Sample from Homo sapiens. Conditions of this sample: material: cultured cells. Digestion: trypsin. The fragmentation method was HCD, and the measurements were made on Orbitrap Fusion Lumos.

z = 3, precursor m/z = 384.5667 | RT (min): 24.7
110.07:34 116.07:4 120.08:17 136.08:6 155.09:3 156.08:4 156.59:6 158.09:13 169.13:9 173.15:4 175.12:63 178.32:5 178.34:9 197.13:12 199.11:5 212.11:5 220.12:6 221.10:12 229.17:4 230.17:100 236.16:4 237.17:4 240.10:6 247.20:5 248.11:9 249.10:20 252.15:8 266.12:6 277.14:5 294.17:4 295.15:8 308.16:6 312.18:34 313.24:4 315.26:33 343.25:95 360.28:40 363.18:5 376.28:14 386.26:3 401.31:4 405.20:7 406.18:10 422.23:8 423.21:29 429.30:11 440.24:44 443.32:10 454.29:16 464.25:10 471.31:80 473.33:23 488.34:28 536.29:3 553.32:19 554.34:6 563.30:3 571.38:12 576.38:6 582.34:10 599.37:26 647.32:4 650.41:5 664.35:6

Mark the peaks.
  175.12 y1 +R
  312.18 y2 +H
  156.59 y2++
  440.24 y3 +Q
  553.32 y4 +L
  343.25 b1 +[TMT6plex]-L
  471.31 b2 +Q
  599.37 b3 +Q
  158.09 y1-NH3
  294.17 y2-H2O
  295.15 y2-NH3
  422.23 y3-H2O
  423.21 y3-NH3
  212.11 y3-NH3++
  536.29 y4-NH3
  664.35 y5-NH3
  454.29 b2-NH3
  582.34 b3-NH3
  315.26 a1
  443.32 a2
  571.38 a3
  266.12 int. QH
  110.07 imm. H
  230.17 cleaved tag

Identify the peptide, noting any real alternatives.
[TMT6plex]-LQQLQHR
Est. probability: 99%

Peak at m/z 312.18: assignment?
Ion y2 is the peak at m/z 312.18: the last 2 residues (HR), charge 1+.

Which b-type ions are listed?
b1, b2 and b3.

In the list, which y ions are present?
y1, y2, y3 and y4.

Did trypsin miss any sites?
No missed sites.